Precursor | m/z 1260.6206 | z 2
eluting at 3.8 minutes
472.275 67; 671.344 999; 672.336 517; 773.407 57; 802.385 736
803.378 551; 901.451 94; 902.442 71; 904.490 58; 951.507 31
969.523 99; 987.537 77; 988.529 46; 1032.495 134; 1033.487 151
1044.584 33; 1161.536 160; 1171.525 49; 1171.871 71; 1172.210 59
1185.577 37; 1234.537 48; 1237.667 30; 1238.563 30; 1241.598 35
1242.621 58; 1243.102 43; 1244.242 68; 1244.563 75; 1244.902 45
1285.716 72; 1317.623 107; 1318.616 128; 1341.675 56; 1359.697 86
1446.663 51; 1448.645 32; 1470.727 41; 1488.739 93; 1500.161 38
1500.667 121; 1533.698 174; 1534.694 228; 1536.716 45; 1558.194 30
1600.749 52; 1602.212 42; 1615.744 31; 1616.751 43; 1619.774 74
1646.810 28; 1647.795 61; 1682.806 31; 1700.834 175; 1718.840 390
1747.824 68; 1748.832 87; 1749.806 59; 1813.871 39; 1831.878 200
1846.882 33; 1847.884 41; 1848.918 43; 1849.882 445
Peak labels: 671.344 [y6], 802.385 [y7], 901.451 [y8], 1032.495 [y9], 1161.536 [y10], 1317.623 [y12], 1446.663 [y13], 1533.698 [y14], 1747.824 [y16], 1846.882 [y17], 773.407 [b8], 987.537 [b10], 1359.697 [b14], 1488.739 [b15], 1619.774 [b16], 1718.840 [b17], 1849.882 [b18], 969.523 [b10-H2O], 1242.621 [b13-H2O], 1341.675 [b14-H2O], 1470.727 [b15-H2O], 1700.834 [b17-H2O], 1831.878 [b18-H2O], 1318.616 [y12 isotope], 1534.694 [y14 isotope], 1748.832 [y16 isotope], 1847.884 [y17 isotope]
Leading candidate: TTDVTGVVTLSEGVEMVMPGDNIR
Confidence in the match: 90%
PTMs: none
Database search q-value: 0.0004
Neutral mass: 2519.227 Da
Stretches of unproven order: T1-V7, T9-L10, G13-V14, P19-R24

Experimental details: The enzyme used for digestion was trypsin. These are CID spectra acquired on LTQ Orbitrap Velos.